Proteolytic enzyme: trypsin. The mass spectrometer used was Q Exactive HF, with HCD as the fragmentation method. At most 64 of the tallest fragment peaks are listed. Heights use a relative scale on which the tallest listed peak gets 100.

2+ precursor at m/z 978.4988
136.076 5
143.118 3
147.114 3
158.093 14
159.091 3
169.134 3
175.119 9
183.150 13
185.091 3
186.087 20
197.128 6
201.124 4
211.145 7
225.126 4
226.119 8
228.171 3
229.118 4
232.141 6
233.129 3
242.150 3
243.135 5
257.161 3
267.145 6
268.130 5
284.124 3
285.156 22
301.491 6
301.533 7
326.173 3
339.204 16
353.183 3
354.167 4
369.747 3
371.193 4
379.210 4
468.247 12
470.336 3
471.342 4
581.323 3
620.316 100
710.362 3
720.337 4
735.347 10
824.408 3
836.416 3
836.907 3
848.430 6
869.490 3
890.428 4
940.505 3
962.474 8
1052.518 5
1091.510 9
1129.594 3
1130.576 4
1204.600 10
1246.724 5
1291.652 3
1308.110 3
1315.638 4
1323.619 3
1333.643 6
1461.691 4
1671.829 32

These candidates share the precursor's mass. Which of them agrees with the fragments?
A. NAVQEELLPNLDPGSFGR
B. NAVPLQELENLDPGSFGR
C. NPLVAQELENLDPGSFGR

The answer is B. Matched b and y ions per candidate: 11 for A, 15 for B and 11 for C.

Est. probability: 99%
Ion assignments: {"a2": 158.093, "int. VP-CO": 169.134, "y1": 175.119, "int. PL-CO": 183.150, "b2": 186.087, "int. VP": 197.128, "int. LD-CO": 201.124, "int. PL": 211.145, "int. EL-H2O": 225.126, "int. LD": 229.118, "y2": 232.141, "int. LQ": 242.150, "int. EL": 243.135, "a3": 257.161, "b3-H2O": 267.145, "b3-NH3": 268.130, "b3": 285.156, "int. LDP": 326.173, "int. PLQ": 339.204, "int. LQE-H2O": 353.183, "int. LQE": 371.193, "y3": 379.210, "int. PLQE": 468.247, "y6": 620.316, "y7": 735.347, "y15++": 836.416, "y8": 848.430, "y9": 962.474, "y10": 1091.510, "y11": 1204.600, "y12-H2O": 1315.638, "y12": 1333.643, "y13": 1461.691, "y15": 1671.829}